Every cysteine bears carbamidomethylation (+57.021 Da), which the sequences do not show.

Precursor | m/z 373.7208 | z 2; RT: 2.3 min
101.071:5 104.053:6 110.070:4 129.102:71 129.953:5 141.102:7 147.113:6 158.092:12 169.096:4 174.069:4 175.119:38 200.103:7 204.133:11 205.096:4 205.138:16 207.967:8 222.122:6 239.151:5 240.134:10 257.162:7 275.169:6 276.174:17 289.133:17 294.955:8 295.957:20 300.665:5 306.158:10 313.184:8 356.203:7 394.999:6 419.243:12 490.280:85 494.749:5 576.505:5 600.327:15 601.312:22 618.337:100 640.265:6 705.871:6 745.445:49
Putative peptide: KAGALMR, probability 0.98
Modifications: none
Elemental formula: C31H59N11O8S
Mass error: +0.2 ppm
Cleavages seen: 5 of 6
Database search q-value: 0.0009
Measured neutral mass: 745.427 Da
Order not shown by the fragments: A2-G3
Fragment annotation:
imm(M)	104.05
y1-17	158.09
y1	175.12
int AGA	200.10
b3-18	239.15
b3-17	240.13
b3	257.16
y2-17	289.13
y2	306.16
int AGAL	313.18
y3	419.24
y4	490.28
y6-17	601.31
y6	618.34

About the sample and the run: Cell lysate digested and fractionated offline (about 48 fractions); fractions analysed by LC-MS/MS on an Orbitrap Fusion Lumos, processed with MaxQuant. The protease used was trypsin. MS/MS acquired on Orbitrap Fusion Lumos.